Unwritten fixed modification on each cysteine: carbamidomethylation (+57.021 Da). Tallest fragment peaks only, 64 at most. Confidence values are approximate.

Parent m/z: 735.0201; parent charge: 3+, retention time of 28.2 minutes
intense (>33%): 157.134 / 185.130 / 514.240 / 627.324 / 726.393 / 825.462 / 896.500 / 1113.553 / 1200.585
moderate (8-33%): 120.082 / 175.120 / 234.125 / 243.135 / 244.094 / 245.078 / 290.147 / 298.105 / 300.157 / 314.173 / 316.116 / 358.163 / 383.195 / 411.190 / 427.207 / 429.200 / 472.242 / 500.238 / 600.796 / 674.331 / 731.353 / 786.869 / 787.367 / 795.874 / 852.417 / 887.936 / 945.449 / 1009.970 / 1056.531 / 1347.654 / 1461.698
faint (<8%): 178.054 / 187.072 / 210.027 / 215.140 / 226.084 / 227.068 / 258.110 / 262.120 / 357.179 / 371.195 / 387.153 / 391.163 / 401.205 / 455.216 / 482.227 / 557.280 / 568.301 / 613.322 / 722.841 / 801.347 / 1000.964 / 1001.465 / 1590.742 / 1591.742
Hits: {"ALEDALENFSGCAVVISHDR": "firm"}
PTMs: only the fixed ones; Chemical formula: C93H147N27O33S; Precursor mass error: +0.4 ppm; Bonds covered: 18 of 19; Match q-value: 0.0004; From protein: Energy-dependent translational throttle protein EttA (oleB, Q1Q5R4); Protein positions: 487-506; Organism: Kuenenia stuttgartiensis; Residues the ladder does not order: A1-L2
Assigned peaks:
Imm-F	120.082
a2	157.134
y1	175.120
b2	185.130
DA internal	187.072
LE-CO internal	215.140
EN-H2O internal	226.084
ED-H2O internal	227.068
NF-CO internal	234.125
LE internal	243.135
EN internal	244.094
ED internal	245.078
NF internal	262.120
y2	290.147
EDA-H2O internal	298.105
DAL internal	300.157
b3	314.173
EDA internal	316.116
LEN internal	357.179
LED internal	358.163
ENF internal	391.163
a4	401.205
b4-H2O	411.190
y3	427.207
b4	429.200
a5	472.242
b5-H2O	482.227
b5	500.238
y4	514.240
y10++	557.280
y11++	600.796
b6	613.322
y5	627.324
y12++	674.331
y13-NH3++	722.841
y6	726.393
y13++	731.353
y14-H2O++	786.869
y14-NH3++	787.367
y14++	795.874
y7	825.462
y15++	852.417
y16++	887.936
y8	896.500
y17++	945.449
y18-H2O++	1000.964
y18-NH3++	1001.465
y18++	1009.970
y9	1056.531
y10	1113.553
y11	1200.585
y12	1347.654
y13	1461.698
y14	1590.742
y14 isotope	1591.742

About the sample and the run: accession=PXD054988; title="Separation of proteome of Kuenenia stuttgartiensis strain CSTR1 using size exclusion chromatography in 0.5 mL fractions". Origin (species): Candidatus Kuenenia stuttgartensis. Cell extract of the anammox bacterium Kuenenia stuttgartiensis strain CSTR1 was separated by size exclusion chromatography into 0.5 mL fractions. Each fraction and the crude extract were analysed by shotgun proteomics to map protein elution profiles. Experimental condition: run type: fraction series; strain: CSTR1; material: cell extract; extract: size exclusion fraction F18 (0.5 mL); fraction: F18. The proteins underwent trypsin digestion. Instrument = Orbitrap Fusion; fragmentation = HCD.